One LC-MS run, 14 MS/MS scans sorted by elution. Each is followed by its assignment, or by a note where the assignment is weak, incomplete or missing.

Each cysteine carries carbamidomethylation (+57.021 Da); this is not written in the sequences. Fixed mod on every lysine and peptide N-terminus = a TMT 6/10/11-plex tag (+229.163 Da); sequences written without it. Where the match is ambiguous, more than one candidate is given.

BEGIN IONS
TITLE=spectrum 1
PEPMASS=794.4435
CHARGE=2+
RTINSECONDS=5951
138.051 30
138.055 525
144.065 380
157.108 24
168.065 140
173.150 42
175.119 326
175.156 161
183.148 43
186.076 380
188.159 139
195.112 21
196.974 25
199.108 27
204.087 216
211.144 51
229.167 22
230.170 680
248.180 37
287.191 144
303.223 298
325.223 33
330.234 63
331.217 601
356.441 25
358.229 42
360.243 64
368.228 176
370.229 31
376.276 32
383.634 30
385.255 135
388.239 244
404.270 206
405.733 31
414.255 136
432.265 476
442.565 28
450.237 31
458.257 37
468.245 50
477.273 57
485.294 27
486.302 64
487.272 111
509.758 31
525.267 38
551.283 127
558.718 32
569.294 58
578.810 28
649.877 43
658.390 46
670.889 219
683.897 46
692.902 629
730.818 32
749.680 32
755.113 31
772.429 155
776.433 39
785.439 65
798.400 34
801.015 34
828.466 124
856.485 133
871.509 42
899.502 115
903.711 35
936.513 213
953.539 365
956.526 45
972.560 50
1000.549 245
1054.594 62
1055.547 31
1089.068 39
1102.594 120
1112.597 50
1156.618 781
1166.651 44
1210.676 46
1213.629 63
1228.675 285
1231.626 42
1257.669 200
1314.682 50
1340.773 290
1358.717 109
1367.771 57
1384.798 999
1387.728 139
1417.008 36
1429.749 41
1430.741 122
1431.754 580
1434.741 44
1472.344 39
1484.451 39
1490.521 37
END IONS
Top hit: TTPPTTATPIR + O-linked sugar of composition HexNAc1 (+203.079 Da) (site open)
Confidence: strong
Runners-up: none in contention
Peaks accounted for: 138.055 (HexNAc fragment oxonium), 144.065 (HexNAc fragment oxonium), 157.108 (y1-18), 168.065 (HexNAc-2H2O oxonium), 175.119 (y1), 183.148 (PI-28 internal), 186.076 (HexNAc-H2O oxonium), 195.112 (PP internal), 199.108 (TP internal), 204.087 (HexNAc oxonium), 211.144 (PI internal), 230.170 (whole tag), 303.223 (a1), 331.217 (b1), 368.228 (y3-17), 385.255 (y3), 404.270 (a2), 414.255 (b2-18), 432.265 (b2), 468.245 (PPTTA internal), 477.273 (y9^2+), 486.302 (y4), 569.294 (PPTTAT internal), 658.390 (y6), 692.902 (Y0^2+), 828.466 (b6), 856.485 (y8), 871.509 (a7), 899.502 (b7), 936.513 (y9-17), 953.539 (y9), 972.560 (a8), 1000.549 (b8), 1054.594 (y10), 1210.676 (b10), 1384.798 (Y0)

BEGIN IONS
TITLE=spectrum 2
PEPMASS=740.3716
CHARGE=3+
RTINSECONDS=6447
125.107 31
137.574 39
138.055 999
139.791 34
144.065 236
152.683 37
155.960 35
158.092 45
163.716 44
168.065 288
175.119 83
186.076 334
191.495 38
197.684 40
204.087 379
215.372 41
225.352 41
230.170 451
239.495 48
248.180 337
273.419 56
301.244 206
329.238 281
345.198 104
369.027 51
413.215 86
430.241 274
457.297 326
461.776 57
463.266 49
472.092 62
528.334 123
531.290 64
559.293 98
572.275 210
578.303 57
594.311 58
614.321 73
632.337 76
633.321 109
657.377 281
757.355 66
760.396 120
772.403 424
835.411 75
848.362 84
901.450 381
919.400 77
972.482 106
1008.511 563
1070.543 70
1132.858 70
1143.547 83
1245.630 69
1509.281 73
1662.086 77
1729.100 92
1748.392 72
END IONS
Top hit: VQAEDEANGLQTTPASR and O-linked sugar of composition HexNAc1 (+203.079 Da), position not fixed by the fragments
Confidence: strong
Runners-up: none in contention
Peaks accounted for: 138.055 (HexNAc fragment oxonium), 144.065 (HexNAc fragment oxonium), 158.092 (y1-17), 168.065 (HexNAc-2H2O oxonium), 175.119 (y1), 186.076 (HexNAc-H2O oxonium), 204.087 (HexNAc oxonium), 230.170 (whole tag), 301.244 (a1), 329.238 (b1), 413.215 (y4-17), 430.241 (y4), 457.297 (b2), 528.334 (b3), 531.290 (y5), 614.321 (y6-18), 632.337 (y6), 657.377 (b4), 760.396 (y7), 772.403 (b5), 901.450 (b6), 972.482 (b7), 1008.511 (Y0^2+), 1143.547 (b9)

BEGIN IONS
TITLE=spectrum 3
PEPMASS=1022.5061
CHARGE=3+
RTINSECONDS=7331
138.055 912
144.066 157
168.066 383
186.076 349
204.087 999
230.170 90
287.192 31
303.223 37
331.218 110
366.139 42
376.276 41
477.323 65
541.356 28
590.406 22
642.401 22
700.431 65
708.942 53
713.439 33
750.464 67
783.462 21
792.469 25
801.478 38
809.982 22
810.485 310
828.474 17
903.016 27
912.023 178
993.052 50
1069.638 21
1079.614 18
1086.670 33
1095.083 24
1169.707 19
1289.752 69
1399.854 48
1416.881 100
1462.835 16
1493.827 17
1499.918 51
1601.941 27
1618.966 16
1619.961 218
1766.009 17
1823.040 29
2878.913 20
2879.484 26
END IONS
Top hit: TPLTAN[Glycan:HexNAc5Hex3Fuc1]ITK picked at isotope +1
Confidence: strong
Runners-up: none in contention
Peaks accounted for: 138.055 (HexNAc fragment oxonium), 144.066 (HexNAc fragment oxonium), 168.066 (HexNAc-2H2O oxonium), 186.076 (HexNAc-H2O oxonium), 204.087 (HexNAc oxonium), 230.170 (whole tag), 287.192 (y3-17^2+), 303.223 (a1), 331.218 (b1), 366.139 (HexHexNAc oxonium), 376.276 (y1), 477.323 (y2), 541.356 (b3), 590.406 (y3), 642.401 (b4), 708.942 (Y0^2+), 713.439 (b5), 810.485 (Y1^2+), 912.023 (Y2^2+), 993.052 (Y3^2+), 1069.638 (y8-17), 1086.670 (y8), 1416.881 (Y0), 1619.961 (Y1), 1766.009 (Y1+Fuc), 1823.040 (Y2)

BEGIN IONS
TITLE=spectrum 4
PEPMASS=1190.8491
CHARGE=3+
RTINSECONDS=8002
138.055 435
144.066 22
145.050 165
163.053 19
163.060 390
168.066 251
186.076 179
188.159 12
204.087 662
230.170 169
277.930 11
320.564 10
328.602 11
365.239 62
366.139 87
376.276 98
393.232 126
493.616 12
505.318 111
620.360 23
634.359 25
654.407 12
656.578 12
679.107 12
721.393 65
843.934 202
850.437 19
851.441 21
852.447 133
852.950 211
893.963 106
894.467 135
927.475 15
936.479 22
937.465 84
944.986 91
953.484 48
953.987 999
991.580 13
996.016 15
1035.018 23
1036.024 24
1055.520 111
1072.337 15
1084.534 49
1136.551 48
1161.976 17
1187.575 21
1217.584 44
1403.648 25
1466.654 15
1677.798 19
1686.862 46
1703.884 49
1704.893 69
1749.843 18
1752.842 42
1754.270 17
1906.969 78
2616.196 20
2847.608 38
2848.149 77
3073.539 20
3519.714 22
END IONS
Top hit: YLN[Glycan:HexNAc2Hex9]FSESEEK picked at isotope +2
Confidence: strong
Runners-up: none in contention
Peaks accounted for: 138.055 (HexNAc fragment oxonium), 144.066 (HexNAc fragment oxonium), 168.066 (HexNAc-2H2O oxonium), 186.076 (HexNAc-H2O oxonium), 204.087 (HexNAc oxonium), 230.170 (whole tag), 365.239 (a1), 366.139 (HexHexNAc oxonium), 376.276 (y1), 393.232 (b1), 505.318 (y2), 620.360 (b3), 634.359 (y3), 721.393 (y4), 850.437 (y5), 851.441 (y5 isotope), 852.447 (Y0^2+), 852.950 (Y0^2+ isotope), 937.465 (y6), 953.987 (Y1^2+), 1055.520 (Y2^2+), 1084.534 (y7), 1136.551 (Y3^2+), 1217.584 (Y4^2+), 1703.884 (Y0), 1704.893 (Y0 isotope), 1906.969 (Y1)

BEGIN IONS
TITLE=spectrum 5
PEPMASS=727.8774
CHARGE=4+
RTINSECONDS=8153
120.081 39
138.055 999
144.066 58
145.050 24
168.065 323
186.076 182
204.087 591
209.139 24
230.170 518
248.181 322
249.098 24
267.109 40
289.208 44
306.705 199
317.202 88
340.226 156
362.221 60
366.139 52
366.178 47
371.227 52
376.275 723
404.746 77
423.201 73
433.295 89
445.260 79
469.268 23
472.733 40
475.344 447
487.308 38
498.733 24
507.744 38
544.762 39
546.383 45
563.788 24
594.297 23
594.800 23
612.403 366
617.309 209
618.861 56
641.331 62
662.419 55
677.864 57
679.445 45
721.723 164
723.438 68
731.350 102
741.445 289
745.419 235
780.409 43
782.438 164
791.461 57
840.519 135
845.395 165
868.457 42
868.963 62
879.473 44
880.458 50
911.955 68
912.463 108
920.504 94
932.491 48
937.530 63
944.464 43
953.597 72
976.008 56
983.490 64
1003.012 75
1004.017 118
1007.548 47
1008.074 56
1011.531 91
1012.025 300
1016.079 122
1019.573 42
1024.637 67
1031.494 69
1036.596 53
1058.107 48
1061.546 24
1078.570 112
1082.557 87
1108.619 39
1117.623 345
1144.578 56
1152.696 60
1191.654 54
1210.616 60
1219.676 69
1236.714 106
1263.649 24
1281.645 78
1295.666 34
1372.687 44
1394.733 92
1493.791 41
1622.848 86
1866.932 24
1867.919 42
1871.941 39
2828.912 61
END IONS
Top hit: TNSTFVQALVEHVK plus an N-glycan near 876 Da; its composition is open, taking the precursor as the M+1 isotope peak
Confidence: strong
Runners-up: none in contention
Peaks accounted for: 120.081 (Imm-F), 138.055 (HexNAc fragment oxonium), 144.066 (HexNAc fragment oxonium), 168.065 (HexNAc-2H2O oxonium), 186.076 (HexNAc-H2O oxonium), 204.087 (HexNAc oxonium), 230.170 (whole tag), 249.098 (EH-18 internal), 267.109 (EH internal), 306.705 (y3^2+), 362.221 (y4-18^2+), 366.139 (HexHexNAc oxonium), 366.178 (VEH internal), 371.227 (y4^2+), 376.275 (y1), 445.260 (b2), 475.344 (y2), 612.403 (y3), 723.438 (y4-18), 741.445 (y4), 745.419 (Y1^3+), 780.409 (b5), 840.519 (y5), 879.473 (b6), 953.597 (y6), 1016.079 (Y0^2+), 1024.637 (y7), 1061.546 (b8-17), 1078.570 (b8), 1117.623 (Y1^2+), 1152.696 (y8), 1191.654 (b9)

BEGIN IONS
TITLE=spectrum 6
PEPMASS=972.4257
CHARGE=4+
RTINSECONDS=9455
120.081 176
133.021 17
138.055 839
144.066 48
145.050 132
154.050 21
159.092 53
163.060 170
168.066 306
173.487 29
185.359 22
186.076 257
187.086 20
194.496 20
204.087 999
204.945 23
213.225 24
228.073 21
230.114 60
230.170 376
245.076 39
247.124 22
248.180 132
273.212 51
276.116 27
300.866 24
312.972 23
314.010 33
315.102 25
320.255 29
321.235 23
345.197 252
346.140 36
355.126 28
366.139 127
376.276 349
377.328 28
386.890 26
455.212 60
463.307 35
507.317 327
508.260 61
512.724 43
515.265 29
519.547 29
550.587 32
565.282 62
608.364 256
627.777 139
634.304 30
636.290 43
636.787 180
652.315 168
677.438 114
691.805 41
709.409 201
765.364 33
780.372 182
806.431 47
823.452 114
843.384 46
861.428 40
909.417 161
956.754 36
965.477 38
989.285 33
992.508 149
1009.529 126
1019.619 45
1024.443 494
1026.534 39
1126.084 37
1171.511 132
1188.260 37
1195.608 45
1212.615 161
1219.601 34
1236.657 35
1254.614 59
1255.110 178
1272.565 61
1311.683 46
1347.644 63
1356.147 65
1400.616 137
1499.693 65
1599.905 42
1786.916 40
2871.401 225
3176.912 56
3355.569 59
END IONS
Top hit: DYGSQEDFTQVWN[Glycan:HexNAc2Hex6]TTMK
Confidence: strong
Runners-up: none in contention
Peaks accounted for: 120.081 (Imm-F), 138.055 (HexNAc fragment oxonium), 144.066 (HexNAc fragment oxonium), 159.092 (Imm-W), 168.066 (HexNAc-2H2O oxonium), 186.076 (HexNAc-H2O oxonium), 204.087 (HexNAc oxonium), 230.114 (TQ internal), 230.170 (whole tag), 245.076 (ED internal), 345.197 (b1), 366.139 (HexHexNAc oxonium), 376.276 (y1), 507.317 (y2), 508.260 (b2), 515.265 (TQVW internal), 565.282 (b3), 608.364 (y3), 634.304 (b4-18), 652.315 (b4), 709.409 (y4), 780.372 (b5), 806.431 (y5-17), 823.452 (y5), 909.417 (b6), 992.508 (y6-17), 1009.529 (y6), 1024.443 (b7), 1171.511 (b8), 1236.657 (y8), 1254.614 (Y0^2+), 1272.565 (b9), 1356.147 (Y1^2+), 1400.616 (b10), 1499.693 (b11)

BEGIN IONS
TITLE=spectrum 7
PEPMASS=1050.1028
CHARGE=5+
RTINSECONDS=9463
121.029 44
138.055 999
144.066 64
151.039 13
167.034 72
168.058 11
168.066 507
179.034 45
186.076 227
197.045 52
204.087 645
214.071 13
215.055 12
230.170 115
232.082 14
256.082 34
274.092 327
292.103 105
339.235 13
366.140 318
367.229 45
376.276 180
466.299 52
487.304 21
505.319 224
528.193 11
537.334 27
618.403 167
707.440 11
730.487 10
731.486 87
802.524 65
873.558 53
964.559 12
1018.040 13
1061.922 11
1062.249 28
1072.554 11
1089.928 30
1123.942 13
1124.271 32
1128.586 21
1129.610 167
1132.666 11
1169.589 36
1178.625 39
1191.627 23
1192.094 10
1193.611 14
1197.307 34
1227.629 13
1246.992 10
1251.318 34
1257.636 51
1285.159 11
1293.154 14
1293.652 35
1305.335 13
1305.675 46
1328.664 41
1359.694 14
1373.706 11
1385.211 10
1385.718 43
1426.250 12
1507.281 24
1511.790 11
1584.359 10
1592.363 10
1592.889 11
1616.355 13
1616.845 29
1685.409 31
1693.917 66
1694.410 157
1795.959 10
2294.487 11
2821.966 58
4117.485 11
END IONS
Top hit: HVAGLWAGLRETNTTSQMQAALLEK carrying about 2061 Da of N-glycan of unsettled composition, taking the precursor as the M+2 isotope peak
Confidence: strong
Runners-up: none in contention
Peaks accounted for: 138.055 (HexNAc fragment oxonium), 144.066 (HexNAc fragment oxonium), 168.066 (HexNAc-2H2O oxonium), 186.076 (HexNAc-H2O oxonium), 204.087 (HexNAc oxonium), 230.170 (whole tag), 339.235 (a1), 366.140 (HexHexNAc oxonium), 367.229 (b1), 376.276 (y1), 466.299 (b2), 487.304 (y2-18), 505.319 (y2), 528.193 (Hex2HexNAc oxonium), 537.334 (b3), 618.403 (y3), 707.440 (b5), 731.486 (y4), 802.524 (y5), 873.558 (y6), 964.559 (b7), 1018.040 (b17-17^2+), 1061.922 (Y0^3+), 1062.249 (Y0^3+ isotope), 1129.610 (Y1^3+), 1132.666 (y8), 1197.307 (Y2^3+), 1251.318 (Y3^3+), 1305.335 (Y4^3+), 1305.675 (Y4^3+ isotope), 1592.363 (Y0^2+), 1693.917 (Y1^2+), 1694.410 (Y1^2+ isotope)

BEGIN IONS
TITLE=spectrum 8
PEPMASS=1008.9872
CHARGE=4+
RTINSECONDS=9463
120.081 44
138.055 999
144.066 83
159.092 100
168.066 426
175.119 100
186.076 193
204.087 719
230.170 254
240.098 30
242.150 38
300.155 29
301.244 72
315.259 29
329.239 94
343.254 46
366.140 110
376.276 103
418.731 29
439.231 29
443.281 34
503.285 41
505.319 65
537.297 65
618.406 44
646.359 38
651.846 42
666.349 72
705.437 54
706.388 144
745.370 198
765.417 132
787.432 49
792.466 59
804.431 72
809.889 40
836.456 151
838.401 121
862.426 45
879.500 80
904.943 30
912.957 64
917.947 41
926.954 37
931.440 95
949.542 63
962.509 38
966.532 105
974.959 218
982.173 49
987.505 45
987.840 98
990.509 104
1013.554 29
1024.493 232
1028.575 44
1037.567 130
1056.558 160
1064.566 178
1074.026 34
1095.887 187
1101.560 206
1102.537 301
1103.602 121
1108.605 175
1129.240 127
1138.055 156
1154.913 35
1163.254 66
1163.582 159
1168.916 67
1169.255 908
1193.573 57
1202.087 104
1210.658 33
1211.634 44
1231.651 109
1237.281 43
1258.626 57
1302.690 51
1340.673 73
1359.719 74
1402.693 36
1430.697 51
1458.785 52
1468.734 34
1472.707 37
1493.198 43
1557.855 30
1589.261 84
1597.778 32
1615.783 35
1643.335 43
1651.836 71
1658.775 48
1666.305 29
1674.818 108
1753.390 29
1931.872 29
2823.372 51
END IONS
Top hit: VN[Glycan:HexNAc2Hex2]GTWLQAGVVSWGEGCAQPNRPGIYTR
Confidence: strong
Runners-up: none in contention
Peaks accounted for: 138.055 (HexNAc fragment oxonium), 144.066 (HexNAc fragment oxonium), 159.092 (Imm-W), 168.066 (HexNAc-2H2O oxonium), 175.119 (y1), 186.076 (HexNAc-H2O oxonium), 204.087 (HexNAc oxonium), 230.170 (whole tag), 242.150 (LQ internal), 301.244 (a1), 329.239 (b1), 366.140 (HexHexNAc oxonium), 439.231 (y3), 443.281 (b2), 537.297 (y9^2+), 706.388 (y6), 745.370 (y13^2+), 787.432 (b5), 809.889 (y14^2+), 838.401 (y15^2+), 931.440 (y16^2+), 974.959 (y17^2+), 1024.493 (y18^2+), 1028.575 (b7), 1056.558 (y9-17), 1074.026 (y19^2+), 1101.560 (Y0^3+), 1102.537 (y20^2+), 1138.055 (y21^2+), 1169.255 (Y1^3+), 1193.573 (y22-17^2+), 1202.087 (y22^2+), 1258.626 (y23^2+), 1430.697 (y26^2+), 1472.707 (y13-17), 1651.836 (Y0^2+), 1658.775 (y15-17), 1753.390 (Y1^2+), 1931.872 (y17-17)

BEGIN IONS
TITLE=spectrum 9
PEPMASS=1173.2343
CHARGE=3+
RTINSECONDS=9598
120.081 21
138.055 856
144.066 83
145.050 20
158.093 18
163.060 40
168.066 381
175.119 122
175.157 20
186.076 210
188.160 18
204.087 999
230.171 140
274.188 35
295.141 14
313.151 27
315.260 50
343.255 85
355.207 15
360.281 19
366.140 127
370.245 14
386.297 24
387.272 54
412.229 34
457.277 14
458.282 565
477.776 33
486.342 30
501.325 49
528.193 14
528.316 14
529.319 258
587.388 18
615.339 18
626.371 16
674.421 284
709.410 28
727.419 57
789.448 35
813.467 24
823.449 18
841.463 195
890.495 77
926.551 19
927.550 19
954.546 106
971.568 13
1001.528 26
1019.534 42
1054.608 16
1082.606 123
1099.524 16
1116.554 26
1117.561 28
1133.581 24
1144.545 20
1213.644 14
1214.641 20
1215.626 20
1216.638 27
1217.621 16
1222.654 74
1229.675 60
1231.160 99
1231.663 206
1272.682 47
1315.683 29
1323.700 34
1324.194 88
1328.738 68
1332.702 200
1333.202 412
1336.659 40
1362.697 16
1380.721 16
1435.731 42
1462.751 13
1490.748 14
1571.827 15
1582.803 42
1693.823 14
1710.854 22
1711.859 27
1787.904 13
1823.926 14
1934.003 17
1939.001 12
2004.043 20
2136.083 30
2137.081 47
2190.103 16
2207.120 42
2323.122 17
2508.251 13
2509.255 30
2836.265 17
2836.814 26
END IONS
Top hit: LDAPTNLQFVN[Glycan:HexNAc2Hex4]ETDSTVLVR picked at isotope +2
Confidence: strong
Runners-up: none in contention
Peaks accounted for: 120.081 (Imm-F), 138.055 (HexNAc fragment oxonium), 144.066 (HexNAc fragment oxonium), 158.093 (y1-17), 168.066 (HexNAc-2H2O oxonium), 175.119 (y1), 186.076 (HexNAc-H2O oxonium), 204.087 (HexNAc oxonium), 230.171 (whole tag), 274.188 (y2), 295.141 (PTN-18 internal), 313.151 (PTN internal), 315.260 (a1), 343.255 (b1), 366.140 (HexHexNAc oxonium), 370.245 (y3-17), 387.272 (y3), 458.282 (b2), 486.342 (y4), 501.325 (a3), 528.193 (Hex2HexNAc oxonium), 529.319 (b3), 587.388 (y5), 626.371 (b4), 674.421 (y6), 709.410 (b5-18), 727.419 (b5), 789.448 (y7), 813.467 (a6), 823.449 (b6-18), 841.463 (b6), 890.495 (y8), 926.551 (a7), 927.550 (a7 isotope), 954.546 (b7), 1001.528 (y9-18), 1019.534 (y9), 1054.608 (a8), 1082.606 (b8), 1116.554 (y10-17), 1117.561 (y10-17 isotope), 1133.581 (y10), 1214.641 (y11-18), 1215.626 (y11-17), 1216.638 (y11-17 isotope), 1229.675 (b9), 1231.160 (Y0^2+), 1231.663 (Y0^2+ isotope), 1328.738 (b10), 1332.702 (Y1^2+), 1333.202 (Y1^2+ isotope), 1362.697 (y12-17), 1490.748 (y13-17), 1571.827 (b12), 1787.904 (b14), 2004.043 (y18)

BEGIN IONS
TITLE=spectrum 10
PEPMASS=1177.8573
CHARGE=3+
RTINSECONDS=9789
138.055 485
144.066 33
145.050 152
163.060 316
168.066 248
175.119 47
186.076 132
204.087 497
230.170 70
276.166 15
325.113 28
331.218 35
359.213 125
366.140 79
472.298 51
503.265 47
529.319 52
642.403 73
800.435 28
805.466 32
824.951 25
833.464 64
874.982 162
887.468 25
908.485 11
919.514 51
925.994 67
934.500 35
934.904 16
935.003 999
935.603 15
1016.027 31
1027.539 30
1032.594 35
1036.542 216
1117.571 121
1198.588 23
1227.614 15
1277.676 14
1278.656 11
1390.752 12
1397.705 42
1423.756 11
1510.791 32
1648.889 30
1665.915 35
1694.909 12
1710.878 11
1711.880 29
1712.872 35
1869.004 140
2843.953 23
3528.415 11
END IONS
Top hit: ELGLYNLMN[Glycan:HexNAc2Hex9]ITR picked at isotope +1
Confidence: strong
Runners-up: none in contention
Peaks accounted for: 138.055 (HexNAc fragment oxonium), 144.066 (HexNAc fragment oxonium), 168.066 (HexNAc-2H2O oxonium), 175.119 (y1), 186.076 (HexNAc-H2O oxonium), 204.087 (HexNAc oxonium), 230.170 (whole tag), 276.166 (y2), 331.218 (a1), 359.213 (b1), 366.140 (HexHexNAc oxonium), 472.298 (b2), 529.319 (b3), 642.403 (b4), 805.466 (b5), 833.464 (Y0^2+), 919.514 (b6), 935.003 (Y1^2+), 1032.594 (b7), 1036.542 (Y2^2+), 1117.571 (Y3^2+), 1198.588 (Y4^2+), 1277.676 (b9), 1390.752 (b10), 1665.915 (Y0), 1869.004 (Y1)

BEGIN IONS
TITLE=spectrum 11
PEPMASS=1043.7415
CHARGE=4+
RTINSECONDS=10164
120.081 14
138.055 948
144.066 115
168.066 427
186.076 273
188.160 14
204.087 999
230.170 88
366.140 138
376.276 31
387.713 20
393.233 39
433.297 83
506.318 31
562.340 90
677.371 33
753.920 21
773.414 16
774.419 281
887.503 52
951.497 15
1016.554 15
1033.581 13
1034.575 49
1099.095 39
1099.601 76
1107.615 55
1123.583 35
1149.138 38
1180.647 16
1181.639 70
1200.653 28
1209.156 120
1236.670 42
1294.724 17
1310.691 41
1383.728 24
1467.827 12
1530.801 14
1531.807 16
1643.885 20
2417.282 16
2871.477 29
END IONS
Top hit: YLGNATAIFFLPDEGK plus an N-glycan near 1956 Da; its composition is open, taking the precursor as the M+2 isotope peak
Confidence: strong
Runners-up: none in contention
Peaks accounted for: 120.081 (Imm-F), 138.055 (HexNAc fragment oxonium), 144.066 (HexNAc fragment oxonium), 168.066 (HexNAc-2H2O oxonium), 186.076 (HexNAc-H2O oxonium), 204.087 (HexNAc oxonium), 230.170 (whole tag), 366.140 (HexHexNAc oxonium), 376.276 (y1), 387.713 (y5^2+), 393.233 (b1), 433.297 (y2), 506.318 (b2), 562.340 (y3), 774.419 (y5), 887.503 (y6), 1016.554 (b8-17), 1033.581 (b8), 1034.575 (y7), 1107.615 (Y0^2+), 1180.647 (b9), 1181.639 (y8), 1209.156 (Y1^2+), 1294.724 (y9), 1310.691 (b10-17), 1383.728 (Y2+Fuc^2+), 2417.282 (Y1)

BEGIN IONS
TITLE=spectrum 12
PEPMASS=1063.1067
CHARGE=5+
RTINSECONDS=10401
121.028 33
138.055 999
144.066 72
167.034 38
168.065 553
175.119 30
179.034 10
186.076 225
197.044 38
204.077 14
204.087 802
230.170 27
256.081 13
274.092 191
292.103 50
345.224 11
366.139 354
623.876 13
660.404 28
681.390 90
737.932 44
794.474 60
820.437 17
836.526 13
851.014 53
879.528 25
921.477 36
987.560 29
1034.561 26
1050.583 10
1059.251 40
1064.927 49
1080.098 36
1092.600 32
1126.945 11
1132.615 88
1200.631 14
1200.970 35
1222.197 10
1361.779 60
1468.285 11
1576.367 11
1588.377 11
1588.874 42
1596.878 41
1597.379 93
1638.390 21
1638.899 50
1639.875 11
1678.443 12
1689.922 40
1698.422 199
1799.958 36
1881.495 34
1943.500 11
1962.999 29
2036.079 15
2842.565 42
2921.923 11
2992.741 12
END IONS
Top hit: LSLHRPALEDLLLGSEAN[Glycan:HexNAc5Hex5NeuAc1]LTCTLTGLR picked at isotope +2
Confidence: strong
Runners-up: none in contention
Peaks accounted for: 138.055 (HexNAc fragment oxonium), 144.066 (HexNAc fragment oxonium), 168.065 (HexNAc-2H2O oxonium), 175.119 (y1), 186.076 (HexNAc-H2O oxonium), 204.087 (HexNAc oxonium), 230.170 (whole tag), 274.092 (NeuAc-H2O oxonium), 292.103 (NeuAc oxonium), 345.224 (y3), 366.139 (HexHexNAc oxonium), 623.876 (b9^2+), 660.404 (y6), 681.390 (b10^2+), 737.932 (b11^2+), 794.474 (b12^2+), 820.437 (y7), 836.526 (b5), 851.014 (b13^2+), 879.528 (b14^2+), 921.477 (y8), 987.560 (b16^2+), 1034.561 (y9), 1064.927 (Y0^3+), 1080.098 (b18^2+), 1132.615 (Y1^3+), 1361.779 (b10), 1596.878 (Y0^2+), 1597.379 (Y0^2+ isotope), 1698.422 (Y1^2+), 1799.958 (Y2^2+)

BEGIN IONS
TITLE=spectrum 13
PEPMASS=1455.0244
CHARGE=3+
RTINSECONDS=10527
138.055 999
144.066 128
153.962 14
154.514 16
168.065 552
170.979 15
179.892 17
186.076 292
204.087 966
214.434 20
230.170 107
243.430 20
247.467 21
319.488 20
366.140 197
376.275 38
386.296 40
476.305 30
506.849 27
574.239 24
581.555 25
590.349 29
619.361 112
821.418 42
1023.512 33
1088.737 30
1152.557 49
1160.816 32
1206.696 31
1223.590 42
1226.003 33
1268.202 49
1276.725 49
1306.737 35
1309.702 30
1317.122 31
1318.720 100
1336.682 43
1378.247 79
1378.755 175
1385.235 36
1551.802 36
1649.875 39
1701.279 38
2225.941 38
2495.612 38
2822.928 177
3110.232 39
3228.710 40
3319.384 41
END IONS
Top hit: no confident match

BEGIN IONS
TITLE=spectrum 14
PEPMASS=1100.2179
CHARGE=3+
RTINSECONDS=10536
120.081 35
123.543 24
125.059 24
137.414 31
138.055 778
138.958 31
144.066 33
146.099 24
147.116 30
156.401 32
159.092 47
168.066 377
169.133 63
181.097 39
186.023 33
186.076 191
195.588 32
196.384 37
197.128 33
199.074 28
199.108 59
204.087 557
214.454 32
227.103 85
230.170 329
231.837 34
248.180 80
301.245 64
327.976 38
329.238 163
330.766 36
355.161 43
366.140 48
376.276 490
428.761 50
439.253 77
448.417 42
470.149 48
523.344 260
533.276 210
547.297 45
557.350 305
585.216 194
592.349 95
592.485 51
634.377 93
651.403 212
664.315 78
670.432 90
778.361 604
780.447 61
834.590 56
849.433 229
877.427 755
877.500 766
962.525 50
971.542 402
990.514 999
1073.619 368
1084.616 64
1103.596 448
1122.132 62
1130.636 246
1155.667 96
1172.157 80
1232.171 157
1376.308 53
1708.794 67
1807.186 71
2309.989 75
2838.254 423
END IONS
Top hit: VIDLWDLAQSANLTDK, glycosylated (about 1038 Da of glycan, composition uncertain)
Confidence: strong
Runners-up: none in contention
Peaks accounted for: 138.055 (HexNAc fragment oxonium), 144.066 (HexNAc fragment oxonium), 159.092 (Imm-W), 168.066 (HexNAc-2H2O oxonium), 186.076 (HexNAc-H2O oxonium), 204.087 (HexNAc oxonium), 230.170 (whole tag), 301.245 (a1), 329.238 (b1), 366.140 (HexHexNAc oxonium), 376.276 (y1), 557.350 (b3), 592.349 (y3), 670.432 (b4), 971.542 (b6), 1084.616 (b7), 1130.636 (Y0^2+), 1155.667 (b8), 1232.171 (Y1^2+)

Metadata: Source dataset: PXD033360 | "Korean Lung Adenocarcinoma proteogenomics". Organism of origin: Homo sapiens. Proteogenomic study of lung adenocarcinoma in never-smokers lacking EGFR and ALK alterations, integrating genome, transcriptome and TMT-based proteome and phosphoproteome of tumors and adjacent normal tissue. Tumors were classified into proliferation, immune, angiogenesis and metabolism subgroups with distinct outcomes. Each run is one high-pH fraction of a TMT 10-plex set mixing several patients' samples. Sample details: material: lung tissue; clinical group: never-smoker lung adenocarcinoma without EGFR or ALK alteration; extract: tryptic peptides, high-pH reversed-phase fraction, global proteome; fraction: 9. Peptides were produced with trypsin as the protease. Peptides were fragmented with HCD and the spectra were recorded on Q Exactive.